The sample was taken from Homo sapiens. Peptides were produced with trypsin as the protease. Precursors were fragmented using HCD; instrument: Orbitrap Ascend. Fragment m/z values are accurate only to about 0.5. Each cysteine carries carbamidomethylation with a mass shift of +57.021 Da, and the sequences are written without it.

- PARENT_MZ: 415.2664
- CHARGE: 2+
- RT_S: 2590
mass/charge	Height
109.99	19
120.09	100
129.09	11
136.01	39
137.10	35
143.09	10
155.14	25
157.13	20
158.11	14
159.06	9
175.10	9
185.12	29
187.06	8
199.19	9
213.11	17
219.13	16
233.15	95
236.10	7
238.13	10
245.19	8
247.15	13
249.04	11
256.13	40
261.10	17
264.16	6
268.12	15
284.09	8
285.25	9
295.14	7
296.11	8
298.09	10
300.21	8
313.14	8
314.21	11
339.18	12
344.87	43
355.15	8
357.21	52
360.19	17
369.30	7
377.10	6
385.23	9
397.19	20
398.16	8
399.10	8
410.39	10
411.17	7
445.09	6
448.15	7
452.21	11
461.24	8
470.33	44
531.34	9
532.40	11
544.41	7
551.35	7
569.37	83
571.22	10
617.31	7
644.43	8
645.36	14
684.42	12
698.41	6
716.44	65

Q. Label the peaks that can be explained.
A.
155.14	y1 +K(+8)
256.13	y2 +T
357.21	y3 +T
470.33	y4 +L
569.37	y5 +V
285.25	y5(2+)
716.44	y6 +F
261.10	b2 +LF
360.19	b3 +V
238.13	y2-18
339.18	y3-18
551.35	y5-18
698.41	y6-18
233.15	a2
120.09	immonium F

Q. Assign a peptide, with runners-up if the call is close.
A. LFVLTTK(+8) (confidence 0.99)

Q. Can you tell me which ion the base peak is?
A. The m/z 120.09 peak is immonium F, meaning the immonium ion of phenylalanine.